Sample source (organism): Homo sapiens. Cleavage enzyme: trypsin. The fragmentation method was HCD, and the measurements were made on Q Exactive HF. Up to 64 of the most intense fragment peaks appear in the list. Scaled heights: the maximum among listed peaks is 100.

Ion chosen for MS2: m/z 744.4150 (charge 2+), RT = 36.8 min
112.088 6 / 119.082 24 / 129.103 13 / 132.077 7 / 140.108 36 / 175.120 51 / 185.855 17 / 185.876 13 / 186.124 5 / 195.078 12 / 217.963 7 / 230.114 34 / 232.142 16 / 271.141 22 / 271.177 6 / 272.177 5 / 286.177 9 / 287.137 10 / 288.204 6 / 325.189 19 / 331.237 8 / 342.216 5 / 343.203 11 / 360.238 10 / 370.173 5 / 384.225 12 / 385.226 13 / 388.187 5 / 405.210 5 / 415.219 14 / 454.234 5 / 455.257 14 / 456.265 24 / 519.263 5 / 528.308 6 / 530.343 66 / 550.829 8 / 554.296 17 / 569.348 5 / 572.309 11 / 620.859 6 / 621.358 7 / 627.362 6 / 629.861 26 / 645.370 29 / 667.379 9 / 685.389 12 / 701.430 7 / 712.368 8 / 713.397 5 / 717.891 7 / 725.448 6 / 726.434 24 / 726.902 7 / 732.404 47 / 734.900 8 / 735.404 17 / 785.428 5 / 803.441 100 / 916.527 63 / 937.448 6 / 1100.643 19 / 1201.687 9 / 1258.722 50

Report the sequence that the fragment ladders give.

Converting the precursor at m/z 744.4150 (2+) to neutral mass gives 1486.815 Da.

y series, read from the C-terminus, beginning at water plus a proton (19.018):
y1 175.120: +156.102 = R
y2 232.142: +57.022 = G
y3 360.238: +128.096 = K
y5 530.343: +170.105 = a gap (could be A + V, or G + L/I, in either order)
y6 645.370: +115.027 = D
y7 732.404: +87.034 = S
y8 803.441: +71.037 = A
y9 916.527: +113.086 = L/I
y? 1100.643: +184.116 = a gap (could be A + L/I, in either order)
y? 1201.687: +101.044 = T
y? 1258.722: +57.035 = G
Intact peptide (MH+) less the final y ion: 229.10 = a gap (could be Q + T, in either order)

The b-ion series, read from the N-terminus, with a start of 1.007 (one proton):
b2 230.114: +229.107 = a gap (could be Q + T, in either order)
b3 287.137: +57.023 = G
b4 388.187: +101.050 = T
b? 572.309: +184.122 = a gap (could be A + L/I, in either order)
b? 685.389: +113.080 = L/I

Combined: (229.107 Da)GT(184.122 Da)LASD(170.105 Da)KGR. These steps give only the mass of each gap. Mass does not tell L from I, so L stands for either.

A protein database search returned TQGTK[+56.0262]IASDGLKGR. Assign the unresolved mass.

229.107: TQ, 229.106 by calculation
184.122: K[+56.0262], 184.121 by calculation
170.105: GL, 170.106 by calculation
Peptide mass: 1486.810 Da (calculated).

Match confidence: 90%
Labelled peaks: 803.441 y8; 530.343 y5; 916.527 y9; 175.120 y1; 1258.722 y12; 732.404 y7; 230.114 b2; 645.370 y6; 629.861 y12++; 1100.643 y10; 554.296 b5-H2O; 735.404 precursor-H2O++; 232.142 y2; 685.389 b6; 572.309 b5; 360.238 y3; 287.137 b3; 667.379 b6-H2O; 286.177 internal-TK[+56.0262]; 1201.687 y11; 550.829 y10++; 621.358 y12-NH3++; 620.859 y12-H2O++; 112.088 immonium R-NH3; 627.362 y6-H2O; 370.173 b4-H2O; 186.124 internal-KG; 388.187 b4; 785.428 y8-H2O